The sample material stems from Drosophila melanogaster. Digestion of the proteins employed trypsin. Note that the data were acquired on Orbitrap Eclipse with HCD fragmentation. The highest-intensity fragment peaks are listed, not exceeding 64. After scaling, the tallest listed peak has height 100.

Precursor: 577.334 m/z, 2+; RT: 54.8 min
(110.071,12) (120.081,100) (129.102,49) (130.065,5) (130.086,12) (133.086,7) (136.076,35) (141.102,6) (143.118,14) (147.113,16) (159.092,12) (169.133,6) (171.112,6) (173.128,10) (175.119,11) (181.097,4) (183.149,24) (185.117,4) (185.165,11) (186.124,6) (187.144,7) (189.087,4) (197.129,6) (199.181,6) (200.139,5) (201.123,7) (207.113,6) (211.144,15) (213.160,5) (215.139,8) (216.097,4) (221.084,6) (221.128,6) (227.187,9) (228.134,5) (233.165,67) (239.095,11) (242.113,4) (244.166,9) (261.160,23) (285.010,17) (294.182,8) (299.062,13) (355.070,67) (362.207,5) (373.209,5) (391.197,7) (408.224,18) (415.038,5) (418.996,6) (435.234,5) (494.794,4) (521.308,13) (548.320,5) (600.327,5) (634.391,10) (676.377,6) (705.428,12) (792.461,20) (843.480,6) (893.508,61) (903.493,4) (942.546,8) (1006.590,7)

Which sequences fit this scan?
- FLTSALLNFK (99%)

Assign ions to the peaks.
147.113 y1, 294.182 y2, 408.224 y3, 521.308 y4, 634.391 y5, 705.428 y6, 792.461 y7, 893.508 y8, 1006.590 y9, 261.160 b2, 362.207 b3, 129.102 y1-H2O, 130.086 y1-NH3, 391.197 y3-NH3, 494.794 y9-H2O^2, 233.165 a2, 187.144 internal LT-CO, 189.087 internal TS, 197.129 internal LT-H2O, 200.139 internal LN-CO, 215.139 internal LT, 228.134 internal LN, 373.209 internal LTSA, 120.081 imm(F)

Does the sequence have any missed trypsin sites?
Missed cleavages: none.

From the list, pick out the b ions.
b2 and b3.